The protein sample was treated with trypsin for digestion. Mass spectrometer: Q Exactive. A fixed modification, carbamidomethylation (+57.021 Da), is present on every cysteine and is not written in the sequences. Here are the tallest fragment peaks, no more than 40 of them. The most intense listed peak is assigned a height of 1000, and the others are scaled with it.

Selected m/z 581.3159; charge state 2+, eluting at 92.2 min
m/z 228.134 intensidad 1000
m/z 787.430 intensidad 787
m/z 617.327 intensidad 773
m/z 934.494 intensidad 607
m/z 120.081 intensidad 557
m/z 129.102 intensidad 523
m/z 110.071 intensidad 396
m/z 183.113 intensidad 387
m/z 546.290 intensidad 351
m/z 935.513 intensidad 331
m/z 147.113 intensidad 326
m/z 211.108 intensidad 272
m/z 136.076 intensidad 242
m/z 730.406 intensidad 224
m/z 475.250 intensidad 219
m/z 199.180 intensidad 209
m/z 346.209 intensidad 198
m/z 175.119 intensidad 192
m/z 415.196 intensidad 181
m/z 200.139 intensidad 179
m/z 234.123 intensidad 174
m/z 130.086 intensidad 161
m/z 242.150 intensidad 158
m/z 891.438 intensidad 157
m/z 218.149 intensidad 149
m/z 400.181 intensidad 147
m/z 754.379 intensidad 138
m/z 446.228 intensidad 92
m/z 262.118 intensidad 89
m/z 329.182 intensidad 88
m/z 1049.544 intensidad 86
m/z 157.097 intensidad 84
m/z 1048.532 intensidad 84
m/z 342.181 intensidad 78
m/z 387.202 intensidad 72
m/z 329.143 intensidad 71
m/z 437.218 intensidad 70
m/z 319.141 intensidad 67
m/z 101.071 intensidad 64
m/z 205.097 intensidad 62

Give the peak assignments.
- y1 +K, 147.113
- y2 +A, 218.149
- y3 +Q, 346.209
- y4 +E, 475.250
- y5 +A, 546.290
- y6 +A, 617.327
- y7 +L, 730.406
- y8 +G, 787.430
- y9 +F, 934.494
- y10 +N, 1048.532
- b2 +LN, 228.134
- y1-H2O, 129.102
- y1-NH3, 130.086
- y3-NH3, 329.182
- b2-NH3, 211.108
- b4-NH3, 415.196
- a2, 200.139
- int FG, 205.097
- int NF-CO, 234.123
- int GLA, 242.150
- int NF, 262.118
- int NFG, 319.141
- int AEQ, 329.143
- int AAEQ, 400.181
- imm(Q), 101.071
- imm(F), 120.081
- y10 M+1, 1049.544

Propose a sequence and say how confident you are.
LNFGLAAEQAK (99%)

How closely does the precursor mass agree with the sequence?
The calculated value is m/z 581.3168, and the resulting error is -1.5 ppm.

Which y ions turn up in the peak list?
y1, y2, y3, y4, y5, y6, y7, y8, y9 and y10.

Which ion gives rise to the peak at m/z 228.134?
You are looking at b2 at m/z 228.134, which corresponds to the first 2 residues (LN), charge 1+.

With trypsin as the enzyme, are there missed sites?
None were missed.